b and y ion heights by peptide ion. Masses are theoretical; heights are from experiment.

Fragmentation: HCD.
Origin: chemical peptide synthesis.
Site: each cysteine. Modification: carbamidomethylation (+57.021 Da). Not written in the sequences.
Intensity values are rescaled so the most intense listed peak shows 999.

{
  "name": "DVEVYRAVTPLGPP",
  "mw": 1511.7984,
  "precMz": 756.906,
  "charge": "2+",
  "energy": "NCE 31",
  "data": [[116.071, 110, "y1"], [213.123, 999, "y2"], [215.103, 60, "b2"], [270.145, 220, "y3"], [344.145, 60, "b3"], [480.282, 180, "y5"], [581.329, 120, "y6"], [762.378, 50, "b6"], [932.484, 170, "b8"], [1033.531, 230, "b9"], [1070.599, 60, "y10"], [1243.668, 250, "b11"], [1300.690, 669, "b12"]]
}

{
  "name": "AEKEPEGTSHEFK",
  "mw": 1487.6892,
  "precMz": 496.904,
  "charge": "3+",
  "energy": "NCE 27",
  "data": [[147.113, 120, "y1"], [201.087, 390, "b2"], [278.142, 40, "b5++"], [280.645, 80, "y4++"], [294.181, 370, "y2"], [324.161, 130, "y5++"], [329.182, 100, "b3"], [342.664, 90, "b6++"], [371.174, 30, "b7++"], [374.685, 100, "y6++"], [403.196, 310, "y7++"], [421.698, 40, "b8++"], [423.224, 80, "y3"], [458.225, 370, "b4"], [467.717, 30, "y8++"], [516.243, 899, "y9++"], [533.744, 60, "b10++"], [555.277, 40, "b5"], [560.283, 170, "y4"], [580.765, 170, "y10++"], [598.265, 310, "b11++"], [644.812, 999, "y11++"], [647.315, 280, "y5"], [671.799, 90, "b12++"], [684.320, 90, "b6"], [709.333, 170, "y12++"], [741.341, 60, "b7"], [748.362, 80, "y6"], [805.384, 330, "y7"], [842.389, 30, "b8"], [929.421, 20, "b9"], [934.427, 50, "y8"], [1031.479, 210, "y9"], [1160.522, 40, "y10"]]
}

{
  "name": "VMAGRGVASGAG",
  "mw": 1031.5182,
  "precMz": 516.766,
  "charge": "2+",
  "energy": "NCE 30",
  "data": [[147.076, 220, "y2"], [204.098, 110, "y3"], [231.116, 290, "b2"], [291.130, 90, "y4"], [302.153, 50, "b3"], [362.167, 100, "y5"], [443.732, 110, "b10++"], [671.366, 160, "b7"], [731.379, 180, "y9"], [742.403, 280, "b8"], [802.417, 999, "y10"], [829.435, 200, "b9"], [886.456, 559, "b10"], [933.457, 260, "y11"]]
}

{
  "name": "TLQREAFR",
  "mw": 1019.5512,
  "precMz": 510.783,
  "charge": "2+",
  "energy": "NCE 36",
  "data": [[175.119, 999, "y1"], [215.139, 250, "b2"], [322.187, 140, "y2"], [339.688, 80, "y5++"], [343.198, 20, "b3"], [393.224, 390, "y3"], [403.717, 60, "y6++"], [460.259, 140, "y7++"], [499.299, 140, "b4"], [522.267, 410, "y4"], [628.341, 170, "b5"], [699.378, 290, "b6"], [846.447, 260, "b7"]]
}

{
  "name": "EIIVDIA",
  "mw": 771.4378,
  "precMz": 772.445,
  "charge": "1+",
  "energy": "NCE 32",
  "data": [[203.139, 100, "y2"], [243.134, 999, "b2"], [356.218, 529, "b3"], [455.286, 110, "b4"], [570.313, 220, "b5"]]
}

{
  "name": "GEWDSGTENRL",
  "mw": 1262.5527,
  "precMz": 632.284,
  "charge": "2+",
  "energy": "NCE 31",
  "data": [[187.071, 170, "b2"], [288.203, 50, "y2"], [373.151, 60, "b3"], [402.246, 160, "y3"], [488.178, 70, "b4"], [531.289, 110, "y4"], [632.336, 310, "y5"], [689.358, 549, "y6"], [776.390, 999, "y7"], [891.417, 899, "y8"], [1077.496, 220, "y9"]]
}

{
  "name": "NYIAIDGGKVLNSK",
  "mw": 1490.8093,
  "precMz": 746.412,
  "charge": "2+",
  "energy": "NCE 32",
  "data": [[147.113, 90, "y1"], [234.145, 100, "y2"], [278.114, 999, "b2"], [348.188, 150, "y3"], [391.198, 789, "b3"], [401.743, 10, "y8++"], [459.256, 40, "y9++"], [461.272, 140, "y4"], [462.235, 330, "b4"], [515.798, 70, "y10++"], [551.317, 140, "y11++"], [560.340, 100, "y5"], [575.319, 40, "b5"], [607.859, 250, "y12++"], [688.435, 30, "y6"], [689.390, 40, "y13++"], [745.457, 50, "y7"], [802.478, 290, "y8"], [917.505, 500, "y9"], [1030.589, 360, "y10"], [1101.626, 659, "y11"], [1144.636, 30, "b11"], [1214.710, 200, "y12"], [1258.679, 10, "b12"], [1345.711, 10, "b13"]]
}

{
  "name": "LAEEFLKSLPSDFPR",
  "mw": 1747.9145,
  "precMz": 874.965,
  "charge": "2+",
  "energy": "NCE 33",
  "data": [[175.119, 50, "y1"], [185.128, 150, "b2"], [272.172, 100, "y2"], [314.171, 130, "b3"], [416.222, 30, "y7++"], [419.240, 519, "y3"], [443.214, 190, "b4"], [523.785, 50, "y9++"], [534.267, 20, "y4"], [580.327, 30, "y10++"], [590.282, 230, "b5"], [621.299, 30, "y5"], [653.861, 60, "y11++"], [703.366, 90, "b6"], [718.352, 699, "y6"], [782.904, 80, "y13++"], [818.422, 60, "y14++"], [831.436, 270, "y7"], [918.468, 999, "y8"], [1031.577, 60, "b9"], [1046.563, 609, "y9"], [1159.647, 300, "y10"], [1306.715, 140, "y11"], [1330.689, 40, "b12"], [1435.758, 30, "y12"], [1564.801, 20, "y13"]]
}

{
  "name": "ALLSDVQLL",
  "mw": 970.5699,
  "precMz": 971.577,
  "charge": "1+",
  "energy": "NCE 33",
  "data": [[132.102, 230, "y1"], [185.128, 999, "b2"], [298.213, 739, "b3"], [373.245, 90, "y3"], [385.245, 190, "b4"], [500.271, 709, "b5"], [599.340, 460, "b6"], [727.398, 320, "b7"], [840.483, 180, "b8"]]
}

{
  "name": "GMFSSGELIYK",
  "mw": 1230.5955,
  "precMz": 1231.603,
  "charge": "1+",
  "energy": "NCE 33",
  "data": [[147.113, 210, "y1"], [189.069, 120, "b2"], [310.176, 999, "y2"], [336.138, 270, "b3"], [423.170, 210, "b4"], [423.260, 609, "y3"], [510.202, 110, "b5"], [536.344, 979, "y4"], [567.223, 160, "b6"], [665.387, 230, "y5"], [696.266, 889, "b7"], [722.408, 430, "y6"], [896.472, 280, "y8"], [922.434, 440, "b9"], [1043.541, 200, "y9"], [1085.497, 120, "b10"], [1174.581, 30, "y10"]]
}

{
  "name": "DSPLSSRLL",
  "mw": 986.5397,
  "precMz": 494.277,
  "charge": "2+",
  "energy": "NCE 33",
  "data": [[132.102, 110, "y1"], [203.066, 60, "b2"], [245.186, 50, "y2"], [300.119, 20, "b3"], [393.248, 609, "y7++"], [401.287, 20, "y3"], [413.203, 10, "b4"], [488.319, 130, "y4"], [575.351, 999, "y5"], [688.435, 480, "y6"], [743.368, 10, "b7"], [785.488, 300, "y7"]]
}

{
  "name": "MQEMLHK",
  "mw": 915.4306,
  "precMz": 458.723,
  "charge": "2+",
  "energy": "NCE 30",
  "data": [[147.113, 320, "y1"], [260.106, 430, "b2"], [284.172, 470, "y2"], [389.149, 180, "b3"], [393.202, 110, "y6++"], [397.256, 160, "y3"], [520.189, 60, "b4"], [528.296, 240, "y4"], [633.273, 40, "b5"], [657.339, 999, "y5"], [770.332, 20, "b6"], [785.397, 470, "y6"]]
}

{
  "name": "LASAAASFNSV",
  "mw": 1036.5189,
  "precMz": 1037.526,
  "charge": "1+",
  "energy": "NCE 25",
  "data": [[185.128, 40, "b2"], [205.118, 30, "y2"], [272.160, 80, "b3"], [319.161, 320, "y3"], [343.198, 220, "b4"], [414.235, 799, "b5"], [466.230, 250, "y4"], [485.272, 999, "b6"], [553.262, 470, "y5"], [572.304, 619, "b7"], [624.299, 529, "y6"], [695.336, 340, "y7"], [719.372, 420, "b8"], [766.373, 130, "y8"], [833.415, 440, "b9"], [853.405, 190, "y9"], [920.447, 500, "b10"], [924.442, 20, "y10"]]
}

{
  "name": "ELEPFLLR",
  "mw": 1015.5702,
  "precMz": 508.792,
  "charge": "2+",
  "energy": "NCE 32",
  "data": [[175.119, 100, "y1"], [243.134, 140, "b2"], [274.681, 10, "y4++"], [288.203, 150, "y2"], [323.208, 370, "y5++"], [372.177, 10, "b3"], [401.287, 170, "y3"], [548.355, 180, "y4"], [645.408, 999, "y5"], [774.451, 230, "y6"]]
}